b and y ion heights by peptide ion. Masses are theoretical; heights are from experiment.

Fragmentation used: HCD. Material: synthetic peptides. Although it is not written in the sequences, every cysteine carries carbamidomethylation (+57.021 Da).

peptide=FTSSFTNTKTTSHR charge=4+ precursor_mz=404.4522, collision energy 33
156.593	1	y2²⁺
175.119	33	y1
200.109	1	y3²⁺
249.123	22	b2
250.632	2	y4²⁺
301.156	3	y5²⁺
312.178	10	y2
336.155	4	b3
349.184	1	y9³⁺
365.204	9	y6²⁺
398.207	1	y10³⁺
399.210	23	y3
415.728	16	y7²⁺
423.187	3	b4
456.229	3	y12³⁺
472.749	22	y8²⁺
500.258	35	y4
523.273	51	y9²⁺
558.272	4	b10²⁺
596.807	30	y10²⁺
601.305	100	y5
640.323	23	y11²⁺
683.839	8	y12²⁺
729.400	32	y6
830.448	22	y7
944.491	15	y8
1045.538	9	y9

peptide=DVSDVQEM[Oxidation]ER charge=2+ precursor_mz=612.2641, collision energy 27
175.119	5	y1
215.103	49	b2
302.135	18	b3
304.162	5	y2
354.653	4	y5²⁺
404.187	11	y6²⁺
417.162	28	b4
451.197	12	y3
461.700	1	y7²⁺
505.216	18	y8²⁺
516.230	13	b5
554.751	1	y9²⁺
580.240	36	y4
644.289	14	b6
708.298	74	y5
773.331	2	b7
807.367	30	y6
920.367	1	b8
922.393	29	y7
1009.425	100	y8

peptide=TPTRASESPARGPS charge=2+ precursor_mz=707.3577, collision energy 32
199.108	6	b2
203.103	24	y2
260.124	26	y3
456.257	18	b4
557.784	7	y11²⁺
577.799	100	b11²⁺
584.315	31	y6
606.310	27	b12²⁺
608.307	13	y12²⁺
654.836	28	b13²⁺
656.834	25	y13²⁺
671.347	80	y7
743.368	55	b7
800.390	6	y8
830.400	18	b8
887.422	21	y9
958.459	36	y10
998.490	13	b10

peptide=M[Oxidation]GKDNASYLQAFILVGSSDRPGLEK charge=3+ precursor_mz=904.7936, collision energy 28
147.113	8	y1
333.159	5	b3
442.184	4	b8²⁺
448.186	6	b4
498.726	10	b9²⁺
523.267	5	y10²⁺
543.314	8	y5
562.756	36	b10²⁺
572.801	15	y11²⁺
598.274	80	b11²⁺
629.344	18	y12²⁺
633.266	6	b6
671.808	43	b12²⁺
685.886	5	y13²⁺
699.415	16	y6
720.298	6	b7
728.350	15	b13²⁺
759.420	7	y14²⁺
784.893	9	b14²⁺
794.938	6	y15²⁺
814.442	9	y7
834.427	4	b15²⁺
858.968	8	y16²⁺
901.474	10	y8
988.506	23	y9
996.445	13	b9
1040.557	11	y19²⁺
1045.527	100	y10
1085.533	4	b20²⁺
1124.504	6	b10
1144.596	65	y11
1190.611	10	y22²⁺
1195.541	15	b11
1257.680	54	y12
1370.764	16	y13
1517.832	11	y14
1588.869	6	y15

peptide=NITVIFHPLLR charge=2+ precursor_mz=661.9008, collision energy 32
175.119	10	y1
228.134	52	b2
288.203	3	y2
318.203	7	y5²⁺
329.182	23	b3
391.737	5	y6²⁺
401.287	2	y3
428.250	11	b4
448.279	12	y7²⁺
497.813	7	y8²⁺
498.340	57	y4
541.334	5	b5
548.337	22	y9²⁺
604.879	3	y10²⁺
635.399	48	y5
782.467	87	y6
825.462	2	b7
895.551	88	y7
994.620	48	y8
1095.667	100	y9

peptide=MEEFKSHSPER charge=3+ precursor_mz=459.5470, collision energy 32
175.119	47	y1
201.111	9	y3²⁺
244.627	3	y4²⁺
261.090	48	b2
313.156	14	y5²⁺
333.152	1	b5²⁺
356.672	19	y6²⁺
390.133	9	b3
401.214	79	y3
420.720	42	y7²⁺
445.197	2	b7²⁺
488.246	91	y4
488.713	1	b8²⁺
494.254	62	y8²⁺
558.775	47	y9²⁺
601.761	1	b10²⁺
623.297	73	y10²⁺
625.305	54	y5
712.337	100	y6
752.328	1	b6
840.432	19	y7
987.501	7	y8

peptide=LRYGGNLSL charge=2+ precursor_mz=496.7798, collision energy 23
132.102	28	y1
219.134	73	y2
270.192	4	b2
331.174	4	b6²⁺
332.218	2	y3
387.716	27	b7²⁺
431.233	47	b8²⁺
433.256	1	b3
490.277	1	b4
547.299	2	b5
661.342	40	b6
723.367	3	y7
774.426	100	b7
861.458	43	b8
879.468	2	y8

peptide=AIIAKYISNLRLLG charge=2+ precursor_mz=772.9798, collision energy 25
185.128	1	b2
189.123	1	y2
298.213	2	b3
369.250	2	b4
458.309	1	y4
497.345	1	b5
571.393	1	y5
588.859	1	y10²⁺
622.380	1	b11²⁺
624.377	2	y11²⁺
678.922	2	b12²⁺
680.919	3	y12²⁺
685.436	1	y6
735.464	4	b13²⁺
772.468	12	y7
773.492	100	b7
860.524	1	b8
885.552	2	y8
1048.615	5	y9
1087.651	1	b10
1176.710	1	y10
1247.747	1	y11
1360.831	1	y12